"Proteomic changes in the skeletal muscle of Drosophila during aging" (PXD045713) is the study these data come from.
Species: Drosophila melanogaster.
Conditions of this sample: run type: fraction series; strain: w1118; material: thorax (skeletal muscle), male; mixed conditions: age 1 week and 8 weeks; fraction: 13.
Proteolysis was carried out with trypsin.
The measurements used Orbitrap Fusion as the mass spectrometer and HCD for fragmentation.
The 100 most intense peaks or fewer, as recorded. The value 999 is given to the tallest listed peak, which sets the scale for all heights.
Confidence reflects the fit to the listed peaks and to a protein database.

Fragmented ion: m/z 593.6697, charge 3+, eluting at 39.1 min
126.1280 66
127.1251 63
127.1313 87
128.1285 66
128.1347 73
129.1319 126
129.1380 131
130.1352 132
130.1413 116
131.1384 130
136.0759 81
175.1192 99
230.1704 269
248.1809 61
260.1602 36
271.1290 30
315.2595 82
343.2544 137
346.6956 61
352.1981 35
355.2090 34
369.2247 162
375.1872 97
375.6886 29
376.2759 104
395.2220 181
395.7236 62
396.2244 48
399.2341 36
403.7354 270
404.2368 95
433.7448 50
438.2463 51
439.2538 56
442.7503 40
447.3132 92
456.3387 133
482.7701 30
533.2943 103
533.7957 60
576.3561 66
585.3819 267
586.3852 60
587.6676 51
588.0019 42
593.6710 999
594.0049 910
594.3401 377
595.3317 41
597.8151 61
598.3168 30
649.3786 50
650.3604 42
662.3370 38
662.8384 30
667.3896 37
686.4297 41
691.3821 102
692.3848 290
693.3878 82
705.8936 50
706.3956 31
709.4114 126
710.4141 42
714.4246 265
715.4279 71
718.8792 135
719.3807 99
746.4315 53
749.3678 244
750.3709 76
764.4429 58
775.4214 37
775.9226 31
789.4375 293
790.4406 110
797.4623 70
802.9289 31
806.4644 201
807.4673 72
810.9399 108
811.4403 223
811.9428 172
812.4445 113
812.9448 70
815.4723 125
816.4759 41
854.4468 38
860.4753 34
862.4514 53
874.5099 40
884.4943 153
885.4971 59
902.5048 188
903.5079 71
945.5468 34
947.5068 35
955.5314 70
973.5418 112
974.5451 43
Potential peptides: {"(tmt)-ILEETSAPPSRPPR": "99%"}
Modifications: a TMT 6/10/11-plex tag on the N-terminus | Chemical formula: C75[13C]4H132N21[15N]O24 | Monoisotopic mass: 1777.9889 Da | Precursor error: -0.9 ppm | Intensity explained: 80% | Bond coverage: 10 of 13 | From protein: Uncharacterized protein, isoform G (Dmel\CG12065, A0A6H2EDG9) | Precursor neutral mass: 1777.987 Da | Order not fixed by the main ion series: P9-R11
Interpreted peaks:
y1 +R	175.1192
y3 +PP	369.2247
y6 +PSR	709.4114
y6++	355.2090
y7 +P	806.4644
y7++	403.7354
y8++ +A	439.2538
y9++ +S	482.7701
y10++ +T	533.2943
y11++ +E	597.8151
y12++ +E	662.3370
y13++ +L	718.8792
b1 +(tmt)-I	343.2544
b2 +L	456.3387
b3 +E	585.3819
b4 +E	714.4246
b5 +T	815.4723
b6 +S	902.5048
b7 +A	973.5418
b11++	705.8936
y3-NH3	352.1981
y5-NH3	595.3317
y6-NH3	692.3848
y6-NH3++	346.6956
y7-NH3	789.4375
y7-NH3++	395.2220
y8-NH3	860.4753
y9-NH3	947.5068
b5-H2O	797.4623
b6-H2O	884.4943
b7-H2O	955.5314
a1	315.2595
a4	686.4297
a6	874.5099
a7	945.5468
precursor-H2O+++	587.6676
precursor+++	593.6710
internal-PPSR	438.2463
whole tag	230.1704
reporter	126.1280
reporter	127.1251
reporter	127.1313
reporter	128.1285
reporter	128.1347
reporter	129.1319
reporter	129.1380
reporter	130.1352
reporter	130.1413
reporter	131.1384
y7-NH3++ iso1	395.7236
y7-NH3++ iso2	396.2244
y7++ iso1	404.2368
y10++ iso1	533.7957
b3 iso1	586.3852
precursor-H2O+++ iso1	588.0019
precursor+++ iso1	594.0049
precursor+++ iso2	594.3401
y11++ iso1	598.3168
y12++ iso1	662.8384
y6-NH3 iso1	693.3878
b11++ iso1	706.3956
y6 iso1	710.4141
b4 iso1	715.4279
y13++ iso1	719.3807
y7-NH3 iso1	790.4406
y7 iso1	807.4673
b5 iso1	816.4759
b6-H2O iso1	885.4971
b6 iso1	903.5079
b7 iso1	974.5451